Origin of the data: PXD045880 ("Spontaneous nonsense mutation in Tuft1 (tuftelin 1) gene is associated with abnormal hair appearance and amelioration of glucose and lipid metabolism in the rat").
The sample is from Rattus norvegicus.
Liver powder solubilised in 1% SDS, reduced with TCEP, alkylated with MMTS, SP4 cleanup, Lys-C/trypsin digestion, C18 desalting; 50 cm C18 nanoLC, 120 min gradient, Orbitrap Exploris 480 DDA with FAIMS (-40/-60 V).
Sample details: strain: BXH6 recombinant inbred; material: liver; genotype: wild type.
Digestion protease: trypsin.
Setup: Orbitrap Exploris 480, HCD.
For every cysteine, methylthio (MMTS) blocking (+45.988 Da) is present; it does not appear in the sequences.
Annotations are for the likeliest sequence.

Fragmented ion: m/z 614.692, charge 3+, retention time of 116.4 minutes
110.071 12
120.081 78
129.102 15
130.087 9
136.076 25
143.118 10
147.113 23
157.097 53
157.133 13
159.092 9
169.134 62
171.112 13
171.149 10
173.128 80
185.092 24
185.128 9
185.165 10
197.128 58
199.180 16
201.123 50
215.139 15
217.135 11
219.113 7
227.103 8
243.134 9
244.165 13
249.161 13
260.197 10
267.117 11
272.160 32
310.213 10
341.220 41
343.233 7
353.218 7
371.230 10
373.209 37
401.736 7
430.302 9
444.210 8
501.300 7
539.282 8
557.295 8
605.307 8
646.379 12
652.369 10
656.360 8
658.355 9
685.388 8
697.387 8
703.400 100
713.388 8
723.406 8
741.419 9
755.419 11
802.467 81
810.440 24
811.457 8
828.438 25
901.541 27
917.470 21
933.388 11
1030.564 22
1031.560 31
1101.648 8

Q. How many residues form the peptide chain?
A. The peptide is 19 residues long.

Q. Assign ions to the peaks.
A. 147.11 (y1), 260.20 (y2), 430.30 (y4), 646.38 (y6), 703.40 (y7), 802.47 (y8), 401.74 (y8^2), 901.54 (y9), 1101.65 (y11), 201.12 (b2), 272.16 (b3), 371.23 (b4), 741.42 (b8), 828.44 (b9), 129.10 (y1-H2O), 130.09 (y1-NH3), 685.39 (y7-H2O), 353.22 (b4-H2O), 652.37 (b7-H2O), 723.41 (b8-H2O), 810.44 (b9-H2O), 173.13 (a2), 244.17 (a3), 343.23 (a4), 143.12 (internal-AV-CO), 157.10 (internal-VG), 157.13 (internal-LA-CO), 171.11 (internal-AV), 185.13 (internal-LA), 215.14 (internal-LE-CO), 243.13 (internal-LE)

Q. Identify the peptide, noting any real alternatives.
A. SLAVLEGASLVVGTDGLIK [99%]

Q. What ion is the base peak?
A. You are looking at y7 at m/z 703.400, which corresponds to the last 7 residues (GTDGLIK), charge 1+.

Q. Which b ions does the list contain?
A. b2, b3, b4, b8 and b9.

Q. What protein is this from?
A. Probable imidazolonepropionase (Amdhd1, D4AAV1), residues 118 to 136.